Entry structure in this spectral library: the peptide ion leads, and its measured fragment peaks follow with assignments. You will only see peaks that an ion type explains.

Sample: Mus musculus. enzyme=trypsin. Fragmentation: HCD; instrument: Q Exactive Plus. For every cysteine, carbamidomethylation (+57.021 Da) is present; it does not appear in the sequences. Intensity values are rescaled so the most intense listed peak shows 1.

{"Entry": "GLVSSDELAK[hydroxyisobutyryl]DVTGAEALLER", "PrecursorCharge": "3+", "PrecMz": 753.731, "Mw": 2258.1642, "MZ": [143.12,159.08,171.11,175.12,187.11,201.09,215.14,230.11,243.13,245.08,270.18,286.18,287.14,290.10,304.16,314.17,329.15,330.17,332.11,357.21,358.16,359.16,400.22,401.21,417.25,419.14,429.24,514.29,530.33,601.37,670.31,688.32,712.40,730.41,801.45,858.47,872.44,941.51,959.52,1058.59,1156.60,1173.62,1201.60,1387.75,1458.79], "rel": [0.345,0.076,0.294,0.262,0.152,0.055,0.036,0.051,0.073,0.071,0.112,0.073,0.039,0.033,0.120,0.037,0.043,0.128,0.061,0.061,0.074,0.046,0.038,0.141,0.194,0.084,0.034,0.043,0.163,0.371,0.038,0.063,0.041,0.289,0.239,0.860,0.071,0.034,1.000,0.188,0.033,0.316,0.047,0.104,0.054], "assignment": ["a2","int. TG","b2","y1","int. VS","int. AE","int. EL-CO","int. TGA","int. EL","int. DE","b3","int. AK[hydroxyisobutyryl]","y2-NH3","int. SSD","y2","int. ELA","int. GAEA","int. K[hydroxyisobutyryl]D","int. SDE","b4","int. DEL","int. TGAE","y3-NH3","int. AK[hydroxyisobutyryl]D","y3","int. SSDE","int. K[hydroxyisobutyryl]DV","int. LAK[hydroxyisobutyryl]D","y4","y5","b7-H2O","b7","y6-H2O","y6","y7","y8","b9","y9-H2O","y9","y10","y11-NH3","y11","b11","y12","y13"]}
Match probability: 90%